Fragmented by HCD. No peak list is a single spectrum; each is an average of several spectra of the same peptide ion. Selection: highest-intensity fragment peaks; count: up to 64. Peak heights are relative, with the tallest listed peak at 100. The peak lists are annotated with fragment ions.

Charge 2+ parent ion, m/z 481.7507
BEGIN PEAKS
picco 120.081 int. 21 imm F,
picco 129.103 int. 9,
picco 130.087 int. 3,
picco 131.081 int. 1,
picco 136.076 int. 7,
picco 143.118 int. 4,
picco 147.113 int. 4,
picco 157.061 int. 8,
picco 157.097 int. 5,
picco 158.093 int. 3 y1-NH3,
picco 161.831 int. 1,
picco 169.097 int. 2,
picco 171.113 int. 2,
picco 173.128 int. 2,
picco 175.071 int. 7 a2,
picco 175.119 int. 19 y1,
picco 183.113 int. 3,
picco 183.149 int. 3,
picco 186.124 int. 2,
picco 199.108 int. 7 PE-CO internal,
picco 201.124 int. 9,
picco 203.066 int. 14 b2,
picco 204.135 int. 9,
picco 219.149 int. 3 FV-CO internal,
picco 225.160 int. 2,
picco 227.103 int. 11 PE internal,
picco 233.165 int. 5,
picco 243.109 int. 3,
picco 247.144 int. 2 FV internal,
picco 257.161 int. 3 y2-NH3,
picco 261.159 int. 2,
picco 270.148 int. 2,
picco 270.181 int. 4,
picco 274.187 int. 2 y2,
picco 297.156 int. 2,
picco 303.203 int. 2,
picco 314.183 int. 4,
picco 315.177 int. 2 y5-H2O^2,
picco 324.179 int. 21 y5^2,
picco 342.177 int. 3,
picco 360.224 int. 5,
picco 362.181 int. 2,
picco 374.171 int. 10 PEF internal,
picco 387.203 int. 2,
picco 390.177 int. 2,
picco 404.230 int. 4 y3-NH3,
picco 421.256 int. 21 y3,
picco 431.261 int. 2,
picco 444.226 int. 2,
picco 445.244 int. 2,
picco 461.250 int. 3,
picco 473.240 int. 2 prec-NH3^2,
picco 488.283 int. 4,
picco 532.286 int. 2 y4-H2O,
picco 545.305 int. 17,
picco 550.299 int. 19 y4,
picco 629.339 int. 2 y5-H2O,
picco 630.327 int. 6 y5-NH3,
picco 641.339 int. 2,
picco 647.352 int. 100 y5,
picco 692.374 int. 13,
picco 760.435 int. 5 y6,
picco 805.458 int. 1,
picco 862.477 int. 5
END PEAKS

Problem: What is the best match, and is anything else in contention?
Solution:
1) SDIPEFVR [0.99]

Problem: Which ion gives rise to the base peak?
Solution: Peak m/z 647.352 -> y5: the last 5 residues (PEFVR), charge 1+.

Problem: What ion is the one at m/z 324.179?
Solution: Peak m/z 324.179 -> y5^2: the last 5 residues (PEFVR), charge 2+.

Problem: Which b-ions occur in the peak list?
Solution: b2.